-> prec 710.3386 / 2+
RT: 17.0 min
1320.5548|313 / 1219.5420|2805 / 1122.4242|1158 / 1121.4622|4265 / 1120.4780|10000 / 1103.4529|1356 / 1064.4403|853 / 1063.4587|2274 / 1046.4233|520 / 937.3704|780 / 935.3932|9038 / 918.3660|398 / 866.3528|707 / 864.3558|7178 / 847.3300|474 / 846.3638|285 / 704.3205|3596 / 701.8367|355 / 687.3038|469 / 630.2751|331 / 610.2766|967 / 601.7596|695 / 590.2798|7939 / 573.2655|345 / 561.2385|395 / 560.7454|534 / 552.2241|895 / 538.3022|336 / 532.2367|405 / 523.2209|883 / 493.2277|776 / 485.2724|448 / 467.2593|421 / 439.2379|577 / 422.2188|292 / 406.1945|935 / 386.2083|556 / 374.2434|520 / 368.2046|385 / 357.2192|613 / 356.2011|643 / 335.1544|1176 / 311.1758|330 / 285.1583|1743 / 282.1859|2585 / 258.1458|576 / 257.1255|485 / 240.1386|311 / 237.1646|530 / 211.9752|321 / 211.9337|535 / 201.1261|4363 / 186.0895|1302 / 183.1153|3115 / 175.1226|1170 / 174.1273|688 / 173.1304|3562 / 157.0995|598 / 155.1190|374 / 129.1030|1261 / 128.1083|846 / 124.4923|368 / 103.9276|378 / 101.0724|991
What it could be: {"VTVGQAC(+57.02)NPSAC(+57.02)R": 0.99}
Modifications: carbamidomethylation on C7 and carbamidomethylation on C12 | Elemental formula: C55H94N20O20S2 | Calculated monoisotopic mass: 1418.6395 Da | Explained intensity: 82% | Residues the ladder does not order: V1-T2
What each peak is: 1120.4780: y10, 935.3932: y8, 590.2798: y5, 864.3558: y7, 201.1261: b2, 704.3205: y6, 173.1304: a2, 183.1153: b2-H2O, 1219.5420: y11, 282.1859: b3-H2O, 1063.4587: y9, 285.1583: VGQ internal, 1103.4529: y10-NH3, 186.0895: GQ internal, 129.1030: VG-CO internal, 335.1544: y2, 175.1226: y1, 101.0724: Q immonium, 610.2766: y11^2, 406.1945: y3, 552.2241: y10-NH3^2, 523.2209: y9-H2O^2, 493.2277: y4, 601.7596: y11-NH3^2, 357.2192: b4, 157.0995: VG internal, 386.2083: TVGQ internal, 560.7454: y10^2, 1046.4233: y9-NH3, 257.1255: GQA internal, 847.3300: y7-NH3, 687.3038: y6-NH3, 485.2724: b5, 467.2593: b5-H2O, 532.2367: y9^2, 918.3660: y8-NH3, 701.8367: p-NH3^2, 538.3022: b6-H2O

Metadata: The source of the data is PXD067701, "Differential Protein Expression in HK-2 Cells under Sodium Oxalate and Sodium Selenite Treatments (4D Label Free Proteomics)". Sample species: Homo sapiens. Human proximal tubular HK-2 cells were exposed to sodium oxalate (with sodium selenite also studied) to investigate oxalate-induced injury and ferroptosis by label-free proteomics. These runs hold untreated HK-2 cells and sodium oxalate-treated cells, three replicates each. Sample conditions: strain: HK-2; material: cells; treatment: sodium oxalate. Digestion was done with trypsin. Instrument: Q Exactive (fragmentation by HCD).